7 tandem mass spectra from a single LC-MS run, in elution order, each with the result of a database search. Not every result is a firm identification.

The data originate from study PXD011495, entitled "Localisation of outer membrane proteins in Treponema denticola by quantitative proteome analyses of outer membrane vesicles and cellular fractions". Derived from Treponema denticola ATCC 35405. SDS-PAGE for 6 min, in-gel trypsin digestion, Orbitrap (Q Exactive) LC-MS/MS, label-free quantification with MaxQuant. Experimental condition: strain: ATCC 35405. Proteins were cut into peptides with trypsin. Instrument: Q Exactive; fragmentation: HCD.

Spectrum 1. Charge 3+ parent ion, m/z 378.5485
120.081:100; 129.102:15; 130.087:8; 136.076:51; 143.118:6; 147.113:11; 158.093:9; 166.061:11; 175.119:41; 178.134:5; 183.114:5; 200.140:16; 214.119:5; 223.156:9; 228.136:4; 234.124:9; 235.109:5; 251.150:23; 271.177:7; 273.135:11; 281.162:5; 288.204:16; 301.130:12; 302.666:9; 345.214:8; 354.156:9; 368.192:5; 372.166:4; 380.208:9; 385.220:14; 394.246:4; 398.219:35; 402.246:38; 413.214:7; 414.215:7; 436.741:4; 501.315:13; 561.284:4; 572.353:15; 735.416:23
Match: FLHYAVNIR with an M+1 precursor 99%
Annotation: immonium F 120.081 | immonium Y 136.076 | y(1)-NH3 158.093 | y(1) 175.119 | NI-CO internal 200.140 | VN internal 214.119 | LH-CO internal 223.156 | NI internal 228.136 | YA internal 235.109 | LH internal 251.150 | y(2)-NH3 271.177 | HY-CO internal 273.135 | y(2) 288.204 | HY internal 301.130 | HYA internal 372.166 | b(3)-H2O 380.208 | y(3)-NH3 385.220 | b(3) 398.219 | y(3) 402.246 | b(7)-H2O++ 414.215 | y(7)++ 436.741 | y(4) 501.315 | b(4) 561.284 | y(5) 572.353 | y(6) 735.416

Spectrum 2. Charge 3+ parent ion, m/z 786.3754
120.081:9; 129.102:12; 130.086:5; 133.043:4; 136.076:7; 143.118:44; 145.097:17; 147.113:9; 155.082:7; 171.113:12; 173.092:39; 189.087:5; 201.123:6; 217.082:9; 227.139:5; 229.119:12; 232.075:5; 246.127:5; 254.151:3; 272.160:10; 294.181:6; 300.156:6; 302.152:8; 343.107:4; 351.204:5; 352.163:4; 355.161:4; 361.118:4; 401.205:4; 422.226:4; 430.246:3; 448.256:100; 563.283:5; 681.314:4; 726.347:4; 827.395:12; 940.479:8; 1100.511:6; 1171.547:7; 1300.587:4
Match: GISELDVHIDNQTESFM(+15.99)SSTK with an M+3 precursor 35%
Annotation: immonium F 120.081 | y(1)-H2O 129.102 | y(1)-NH3 130.086 | a(2) 143.118 | y(1) 147.113 | b(2) 171.113 | y(4) 422.226

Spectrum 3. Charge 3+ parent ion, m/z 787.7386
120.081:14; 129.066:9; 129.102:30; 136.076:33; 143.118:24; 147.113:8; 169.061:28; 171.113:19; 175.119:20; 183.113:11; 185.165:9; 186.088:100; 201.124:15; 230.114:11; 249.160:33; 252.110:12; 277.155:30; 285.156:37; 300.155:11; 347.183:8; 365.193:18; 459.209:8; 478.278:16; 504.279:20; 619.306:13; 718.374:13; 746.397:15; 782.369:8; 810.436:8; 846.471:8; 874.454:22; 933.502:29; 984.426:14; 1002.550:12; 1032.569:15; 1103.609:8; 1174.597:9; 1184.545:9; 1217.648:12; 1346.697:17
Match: GQVLTQNSSVENAVSKVDEISR with an M+1 precursor 50%; else GQVLTQN(+0.98)SSVENAVSKVDEISR 40%; else GQVLTQ(+0.98)NSSVENAVSKVDEISR 10%
The 1 Da shift has two readings: isotope or deamidation.
Annotation (first sequence): AV-CO internal 143.118 | b(2)-NH3 169.061 | AV internal 171.113 | y(1) 175.119 | IS-H2O internal 183.113 | b(2) 186.088 | IS internal 201.124 | TQ internal 230.114 | b(3) 285.156 | y(4) 504.279 | y(5) 619.306 | y(6) 718.374 | y(7) 846.471 | y(8) 933.502 | y(9) 1032.569 | y(10) 1103.609 | y(11) 1217.648 | y(12) 1346.697

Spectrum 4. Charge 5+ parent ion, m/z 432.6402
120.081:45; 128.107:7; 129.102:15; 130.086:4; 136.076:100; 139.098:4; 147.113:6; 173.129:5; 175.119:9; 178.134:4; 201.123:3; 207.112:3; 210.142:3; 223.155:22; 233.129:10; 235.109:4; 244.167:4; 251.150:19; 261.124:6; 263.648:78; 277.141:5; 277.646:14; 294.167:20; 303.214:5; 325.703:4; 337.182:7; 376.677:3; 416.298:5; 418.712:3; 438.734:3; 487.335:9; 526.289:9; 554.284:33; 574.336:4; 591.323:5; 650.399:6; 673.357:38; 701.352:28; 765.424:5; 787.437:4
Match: HIPVSLKDFINEDYAIKR with an M+1 precursor 90%
Annotation: immonium F 120.081 | immonium Y 136.076 | SL-CO internal 173.129 | y(1) 175.119 | SL internal 201.123 | YA-CO internal 207.112 | a(2) 223.155 | YA internal 235.109 | b(2) 251.150 | y(2) 303.214 | y(5)++ 325.703 | y(3) 416.298 | y(7)-H2O++ 438.734 | y(4) 487.335 | y(5) 650.399 | y(6) 765.424

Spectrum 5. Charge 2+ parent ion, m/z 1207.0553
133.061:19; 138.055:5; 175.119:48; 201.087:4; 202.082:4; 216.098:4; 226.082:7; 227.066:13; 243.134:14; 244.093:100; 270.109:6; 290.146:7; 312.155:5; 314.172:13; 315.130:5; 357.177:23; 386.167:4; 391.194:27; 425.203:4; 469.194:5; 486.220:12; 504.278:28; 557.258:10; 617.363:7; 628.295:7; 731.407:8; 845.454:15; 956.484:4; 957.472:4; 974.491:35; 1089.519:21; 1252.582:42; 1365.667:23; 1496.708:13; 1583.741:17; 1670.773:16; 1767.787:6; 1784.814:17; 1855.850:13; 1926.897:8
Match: DQIEAANSSMIYDENNIITDR with an M+1 precursor 99%
Annotation: y(1) 175.119 | EA internal 201.087 | NS internal 202.082 | a(2) 216.098 | b(2)-H2O 226.082 | b(2)-NH3 227.066 | IE internal 243.134 | b(2) 244.093 | y(2) 290.146 | IEA internal 314.172 | b(3) 357.177 | EAAN internal 386.167 | y(3) 391.194 | b(4)-NH3 469.194 | b(4) 486.220 | y(4) 504.278 | b(5) 557.258 | y(5) 617.363 | b(6) 628.295 | y(6) 731.407 | y(7) 845.454 | y(8)-H2O 956.484 | y(8)-NH3 957.472 | y(8) 974.491 | y(9) 1089.519 | y(10) 1252.582 | y(11) 1365.667 | y(12) 1496.708 | y(13) 1583.741 | y(14) 1670.773 | y(15)-NH3 1767.787 | y(15) 1784.814 | y(16) 1855.850 | y(17) 1926.897

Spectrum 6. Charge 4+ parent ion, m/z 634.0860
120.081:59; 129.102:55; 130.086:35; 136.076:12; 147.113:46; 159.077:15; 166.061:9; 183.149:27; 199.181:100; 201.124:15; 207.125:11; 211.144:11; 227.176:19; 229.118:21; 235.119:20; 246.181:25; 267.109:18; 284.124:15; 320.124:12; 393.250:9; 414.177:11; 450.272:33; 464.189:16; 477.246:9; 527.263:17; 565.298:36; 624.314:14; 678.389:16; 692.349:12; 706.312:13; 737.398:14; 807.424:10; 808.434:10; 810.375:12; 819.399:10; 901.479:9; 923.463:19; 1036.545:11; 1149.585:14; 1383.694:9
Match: LLDAPLHEFLPHNDLELDGFVK with an M+1 precursor 99%
Annotation: immonium F 120.081 | y(1)-H2O 129.102 | y(1)-NH3 130.086 | y(1) 147.113 | PL-CO internal 183.149 | a(2) 199.181 | LD-CO internal 201.124 | PH-CO internal 207.125 | PL internal 211.144 | b(2) 227.176 | LD internal 229.118 | PH internal 235.119 | y(2) 246.181 | HE internal 267.109 | DAP internal 284.124 | DGF internal 320.124 | y(3) 393.250 | HEF internal 414.177 | y(4) 450.272 | PHND internal 464.189 | PLHE internal 477.246 | LHEF internal 527.263 | y(5) 565.298 | PLHEF internal 624.314 | y(6) 678.389 | y(12)++ 692.349 | PHNDLE internal 706.312 | PLHEFL internal 737.398 | y(7) 807.424 | y(7) 13C 808.434 | b(9) 1036.545 | y(10) 1149.585 | y(12) 1383.694

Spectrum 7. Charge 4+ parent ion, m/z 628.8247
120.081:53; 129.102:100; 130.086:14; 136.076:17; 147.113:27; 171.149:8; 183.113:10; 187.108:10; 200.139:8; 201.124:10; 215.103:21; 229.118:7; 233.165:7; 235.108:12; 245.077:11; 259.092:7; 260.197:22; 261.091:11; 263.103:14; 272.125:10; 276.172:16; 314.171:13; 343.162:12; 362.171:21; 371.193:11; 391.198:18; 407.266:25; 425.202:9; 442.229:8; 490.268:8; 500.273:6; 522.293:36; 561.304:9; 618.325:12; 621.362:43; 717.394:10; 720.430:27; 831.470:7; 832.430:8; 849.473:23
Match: FKDVAGVDEAKEELMEVVDFLK with an M+1 precursor 99%
Annotation: immonium F 120.081 | y(1)-H2O 129.102 | y(1)-NH3 130.086 | y(1) 147.113 | DV-CO internal 187.108 | AK internal 200.139 | EV-CO internal 201.124 | DV internal 215.103 | EV internal 229.118 | DF-CO internal 235.108 | DE internal 245.077 | EE internal 259.092 | y(2) 260.197 | ME internal 261.091 | DF internal 263.103 | GVD internal 272.125 | b(2) 276.172 | VVD internal 314.171 | DVAG internal 343.162 | VDF internal 362.171 | b(3) 391.198 | y(3) 407.266 | b(4) 490.268 | KEEL internal 500.273 | y(4) 522.293 | b(5) 561.304 | b(6) 618.325 | y(5) 621.362 | b(7) 717.394 | y(6) 720.430 | y(7)-H2O 831.470 | y(7) 849.473